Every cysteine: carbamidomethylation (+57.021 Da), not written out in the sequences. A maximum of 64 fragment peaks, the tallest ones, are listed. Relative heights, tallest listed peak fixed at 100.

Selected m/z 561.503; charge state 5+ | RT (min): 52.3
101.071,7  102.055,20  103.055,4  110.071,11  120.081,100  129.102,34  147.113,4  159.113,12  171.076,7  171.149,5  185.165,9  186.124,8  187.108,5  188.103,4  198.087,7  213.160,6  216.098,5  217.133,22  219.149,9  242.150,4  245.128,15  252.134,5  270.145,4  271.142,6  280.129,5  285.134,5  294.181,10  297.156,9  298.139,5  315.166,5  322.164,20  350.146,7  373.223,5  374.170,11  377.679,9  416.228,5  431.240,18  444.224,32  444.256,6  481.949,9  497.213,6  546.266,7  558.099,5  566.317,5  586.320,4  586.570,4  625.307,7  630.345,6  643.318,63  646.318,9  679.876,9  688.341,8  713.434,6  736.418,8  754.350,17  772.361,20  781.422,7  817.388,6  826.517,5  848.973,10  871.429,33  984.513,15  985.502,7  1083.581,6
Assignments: 147.113 (y1 +K), 294.181 (y2 +F), 431.240 (y3 +H), 546.266 (y4 +D), 643.318 (y5 +P), 322.164 (y5++), 772.361 (y6 +E), 871.429 (y7 +V), 984.513 (y8 +L), 1083.581 (y9 +V), 848.973 (y14++), 566.317 (y14+++), 781.422 (y20+++), 216.098 (b2 +QS), 315.166 (b3 +V), 129.102 (y1-H2O), 625.307 (y5-H2O), 754.350 (y6-H2O), 377.679 (y6-H2O++), 198.087 (b2-H2O), 297.156 (b3-H2O), 298.139 (b3-NH3), 444.224 (b4-H2O), 688.341 (b6-H2O), 817.388 (b7-H2O), 101.071 (a1), 188.103 (a2), 558.099 (parent-NH3^5), 159.113 (int(SV-CO)), 185.165 (int(VL-CO)), 186.124 (int(GK)), 187.108 (int(SV)), 213.160 (int(VL)), 217.133 (int(FP-CO)), 242.150 (int(IQ)), 245.128 (int(FP)), 285.134 (int(HF)), 350.146 (int(PDH)), 373.223 (int(KPF)), 374.170 (int(PFE)), 497.213 (int(PDHF)), 646.318 (int(PFESGK)), 713.434 (int(PFKIQV)), 102.055 (imm. E), 110.071 (imm. H), 120.081 (imm. F)
Best hit: QSVFPFESGKPFKIQVLVEPDHFK (prob. 99%)
Elemental formula: C134H199N31O35 | Calculated mass: 2802.4745 Da | Intensity explained: 85% | Bond coverage: 13 of 23 | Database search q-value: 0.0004 | Source protein: Galectin-3 (LGALS3, P17931) | Protein's organism: Homo sapiens | Stretches of unproven order: Q1-S2, P5-K10, P11-Q15

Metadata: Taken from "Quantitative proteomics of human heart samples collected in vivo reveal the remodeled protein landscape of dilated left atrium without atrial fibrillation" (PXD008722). Taxon: Homo sapiens. Recorded for this sample: material: right atrium biopsy; clinical group: mitral valve regurgitation; fraction: 5. The protease used was trypsin. For these measurements the instrument was Q Exactive and fragmentation was done by HCD.